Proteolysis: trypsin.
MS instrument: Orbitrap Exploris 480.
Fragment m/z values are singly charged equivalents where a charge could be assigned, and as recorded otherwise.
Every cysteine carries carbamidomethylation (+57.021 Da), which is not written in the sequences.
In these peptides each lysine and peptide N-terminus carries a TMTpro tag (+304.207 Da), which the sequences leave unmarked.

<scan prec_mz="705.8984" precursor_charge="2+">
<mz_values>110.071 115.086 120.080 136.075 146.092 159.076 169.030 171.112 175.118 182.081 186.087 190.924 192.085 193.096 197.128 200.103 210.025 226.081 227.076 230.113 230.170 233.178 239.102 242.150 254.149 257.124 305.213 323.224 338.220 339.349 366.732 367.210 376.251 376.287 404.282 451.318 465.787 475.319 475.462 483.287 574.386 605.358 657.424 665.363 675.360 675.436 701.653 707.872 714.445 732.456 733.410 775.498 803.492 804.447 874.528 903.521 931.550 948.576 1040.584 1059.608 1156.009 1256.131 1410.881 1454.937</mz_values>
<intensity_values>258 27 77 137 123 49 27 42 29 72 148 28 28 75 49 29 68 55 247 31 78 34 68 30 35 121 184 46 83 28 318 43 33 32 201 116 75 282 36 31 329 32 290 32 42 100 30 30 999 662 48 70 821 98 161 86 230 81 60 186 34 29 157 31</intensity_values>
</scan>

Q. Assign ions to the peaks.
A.
ion	m/z
y1 +Y	182.081
y2 +G	239.102
b1 +V	404.282
b2 +A	475.319
b3 +V	574.386
b4 +T	675.436
b5 +G	732.456
b6 +A	803.492
b7 +A	874.528
b8 +G	931.550
b9 +Q	1059.608
b4-H2O	657.424
b5-H2O	714.445
a1	376.287
a6	775.498
int. TG	159.076
int. AV	171.112
int. GQ	186.087
int. GAA	200.103
int. TGA	230.113
int. QI	242.150
int. AGQ	257.124
immonium Y	136.075
cleaved tag	305.213

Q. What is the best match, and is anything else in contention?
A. VAVTGAAGQIGY
Chance of being right: 0.99

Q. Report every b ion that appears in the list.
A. b1, b2, b3, b4, b5, b6, b7, b8 and b9.

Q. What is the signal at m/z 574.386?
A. m/z 574.386 represents b3, namely the first 3 residues (VAV), charge 1+.